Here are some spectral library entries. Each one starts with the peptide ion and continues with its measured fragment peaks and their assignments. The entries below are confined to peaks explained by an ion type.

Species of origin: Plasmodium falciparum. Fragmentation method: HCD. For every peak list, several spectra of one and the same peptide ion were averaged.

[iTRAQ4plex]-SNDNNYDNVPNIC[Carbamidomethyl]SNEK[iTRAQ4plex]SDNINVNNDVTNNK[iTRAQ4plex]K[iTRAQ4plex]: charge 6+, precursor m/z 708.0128
133.042	11	imm. C(cam)
136.075	82	imm. Y
145.108	13	cleaved tag
184.072	8	int SN-H2O
184.109	14	int PN-CO
186.124	22	int NV-CO
200.140	23	int NI-CO
202.083	8	int SN
212.104	100	int PN
214.119	9	int NV
228.135	12	int NI
229.094	11	int NN
230.078	30	int ND
279.098	8	int YD
291.216	22	y(1)
325.188	24	int PNI
344.122	12	int NDN
346.185	10	b(2)
393.142	7	int NYD
396.255	10	y(4)(2+)
446.778	25	y(5)(2+)
461.213	40	b(3)
496.313	39	y(6)(2+)
553.826	14	y(7)(2+)
563.414	12	y(2)
575.256	33	b(4)
602.337	8	y(8)-NH3(2+)
610.848	18	y(8)(2+)
667.872	54	y(9)(2+)
672.273	13	b(5)-NH3
677.457	9	y(3)
689.300	68	b(5)
717.402	11	y(10)(2+)
765.912	8	y(11)-NH3(2+)
791.503	12	y(4)
852.366	13	b(6)
892.549	24	y(5)
967.391	20	b(7)
1081.435	28	b(8)
Confidence: very high, 99%

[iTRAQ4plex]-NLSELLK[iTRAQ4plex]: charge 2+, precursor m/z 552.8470
145.109	30	cleaved tag
259.153	10	b(1)
291.215	100	y(1)
404.299	45	y(2)
441.258	7	b(3)-H2O
459.269	5	b(3)
517.383	25	y(3)
543.841	8	precursor-H2O(2+)
544.335	6	precursor-NH3(2+)
560.319	4	a(4)
570.299	6	b(4)-H2O
588.310	23	b(4)
628.409	6	y(4)-H2O
646.425	12	y(4)
701.396	12	b(5)
733.458	25	y(5)
846.544	16	y(6)
Confidence: very high, 99%